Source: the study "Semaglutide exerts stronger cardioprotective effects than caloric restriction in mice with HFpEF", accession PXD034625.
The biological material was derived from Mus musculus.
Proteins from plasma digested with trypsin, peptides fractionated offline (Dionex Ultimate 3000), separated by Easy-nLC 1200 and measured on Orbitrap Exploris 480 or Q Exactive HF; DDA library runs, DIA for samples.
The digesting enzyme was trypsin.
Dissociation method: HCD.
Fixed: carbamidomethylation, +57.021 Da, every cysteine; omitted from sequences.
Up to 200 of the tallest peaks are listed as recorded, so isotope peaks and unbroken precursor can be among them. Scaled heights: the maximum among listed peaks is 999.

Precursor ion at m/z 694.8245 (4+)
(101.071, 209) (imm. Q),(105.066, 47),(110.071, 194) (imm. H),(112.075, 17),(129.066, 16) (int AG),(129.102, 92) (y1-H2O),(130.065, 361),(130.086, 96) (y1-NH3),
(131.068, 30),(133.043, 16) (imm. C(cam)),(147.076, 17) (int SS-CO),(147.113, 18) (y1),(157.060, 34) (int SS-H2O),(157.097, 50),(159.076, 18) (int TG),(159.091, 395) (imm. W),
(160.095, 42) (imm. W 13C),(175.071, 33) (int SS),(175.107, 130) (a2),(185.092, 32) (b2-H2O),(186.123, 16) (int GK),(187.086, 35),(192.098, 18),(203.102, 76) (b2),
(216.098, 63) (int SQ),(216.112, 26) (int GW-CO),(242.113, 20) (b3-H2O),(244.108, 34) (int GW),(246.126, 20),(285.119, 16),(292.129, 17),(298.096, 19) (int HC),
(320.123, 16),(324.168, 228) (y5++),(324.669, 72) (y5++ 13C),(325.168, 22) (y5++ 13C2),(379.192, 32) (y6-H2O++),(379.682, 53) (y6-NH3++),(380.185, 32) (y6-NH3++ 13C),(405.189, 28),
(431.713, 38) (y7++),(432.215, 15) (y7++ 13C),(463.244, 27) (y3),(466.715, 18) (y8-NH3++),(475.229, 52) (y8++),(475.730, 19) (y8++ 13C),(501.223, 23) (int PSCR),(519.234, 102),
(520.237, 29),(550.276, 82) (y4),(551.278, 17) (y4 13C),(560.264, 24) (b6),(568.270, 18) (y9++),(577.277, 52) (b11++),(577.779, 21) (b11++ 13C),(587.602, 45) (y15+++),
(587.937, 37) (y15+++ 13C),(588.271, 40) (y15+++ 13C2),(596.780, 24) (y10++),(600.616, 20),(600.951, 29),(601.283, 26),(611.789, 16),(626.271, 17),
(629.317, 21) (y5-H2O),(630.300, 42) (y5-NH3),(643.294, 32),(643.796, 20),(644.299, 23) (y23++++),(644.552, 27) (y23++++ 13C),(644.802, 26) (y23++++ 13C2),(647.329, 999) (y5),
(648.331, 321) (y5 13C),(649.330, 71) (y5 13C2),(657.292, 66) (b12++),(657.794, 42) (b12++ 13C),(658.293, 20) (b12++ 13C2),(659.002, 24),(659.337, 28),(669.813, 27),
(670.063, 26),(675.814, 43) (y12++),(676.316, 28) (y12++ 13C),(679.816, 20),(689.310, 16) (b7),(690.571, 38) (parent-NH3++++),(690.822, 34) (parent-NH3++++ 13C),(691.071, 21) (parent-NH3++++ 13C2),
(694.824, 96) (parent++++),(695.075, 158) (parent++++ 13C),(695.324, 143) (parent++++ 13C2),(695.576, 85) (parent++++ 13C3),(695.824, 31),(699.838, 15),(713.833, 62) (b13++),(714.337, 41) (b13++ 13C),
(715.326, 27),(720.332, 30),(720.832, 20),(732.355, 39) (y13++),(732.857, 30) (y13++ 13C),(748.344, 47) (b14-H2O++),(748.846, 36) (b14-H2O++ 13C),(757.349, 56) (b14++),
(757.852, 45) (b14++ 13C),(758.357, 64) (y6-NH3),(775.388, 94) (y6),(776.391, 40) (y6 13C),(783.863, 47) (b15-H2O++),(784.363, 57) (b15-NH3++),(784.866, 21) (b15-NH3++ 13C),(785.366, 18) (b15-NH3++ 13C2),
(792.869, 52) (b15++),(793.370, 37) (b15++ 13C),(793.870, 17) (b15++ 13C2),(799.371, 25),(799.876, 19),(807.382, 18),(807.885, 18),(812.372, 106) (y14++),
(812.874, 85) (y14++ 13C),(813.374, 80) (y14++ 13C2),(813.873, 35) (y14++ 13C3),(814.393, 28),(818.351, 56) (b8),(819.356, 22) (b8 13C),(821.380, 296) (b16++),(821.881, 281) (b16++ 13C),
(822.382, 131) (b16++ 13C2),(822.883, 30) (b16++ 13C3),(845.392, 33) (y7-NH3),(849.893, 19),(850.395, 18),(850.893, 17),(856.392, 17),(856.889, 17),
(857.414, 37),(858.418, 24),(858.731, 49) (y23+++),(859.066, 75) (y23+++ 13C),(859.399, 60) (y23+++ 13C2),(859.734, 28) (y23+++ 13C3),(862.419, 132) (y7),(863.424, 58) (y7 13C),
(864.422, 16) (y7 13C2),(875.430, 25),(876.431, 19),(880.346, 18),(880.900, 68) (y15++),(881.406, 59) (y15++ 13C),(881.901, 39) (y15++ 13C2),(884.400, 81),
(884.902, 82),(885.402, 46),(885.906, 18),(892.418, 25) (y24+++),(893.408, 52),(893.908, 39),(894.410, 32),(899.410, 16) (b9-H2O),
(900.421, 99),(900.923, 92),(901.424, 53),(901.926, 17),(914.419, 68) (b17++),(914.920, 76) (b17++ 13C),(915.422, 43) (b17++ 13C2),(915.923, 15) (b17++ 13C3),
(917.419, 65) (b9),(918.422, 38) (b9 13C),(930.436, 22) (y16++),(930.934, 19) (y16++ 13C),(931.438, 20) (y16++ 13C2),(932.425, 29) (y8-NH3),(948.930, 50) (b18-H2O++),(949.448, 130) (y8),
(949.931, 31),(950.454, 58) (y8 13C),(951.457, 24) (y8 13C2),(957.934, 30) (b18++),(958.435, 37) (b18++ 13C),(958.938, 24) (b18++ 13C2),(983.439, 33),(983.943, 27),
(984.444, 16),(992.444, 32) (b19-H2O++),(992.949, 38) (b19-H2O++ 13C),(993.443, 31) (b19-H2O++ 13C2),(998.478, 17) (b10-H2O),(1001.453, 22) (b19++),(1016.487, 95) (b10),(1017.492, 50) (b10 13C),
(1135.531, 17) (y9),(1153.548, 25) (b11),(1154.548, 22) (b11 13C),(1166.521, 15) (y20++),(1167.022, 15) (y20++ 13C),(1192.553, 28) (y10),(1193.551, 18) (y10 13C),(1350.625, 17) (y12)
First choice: TTGGKDEEVVHCLSAGWSSQPSCRK
Assignment confidence: confident, 99%
Share of listed intensity explained: 80%
Protein match: Coagulation factor XIII B chain (F13b, Q07968)
Organism: Mus musculus
Neutral mass: 2775.269 Da
Order taken from the database: G3-K5, C23-R24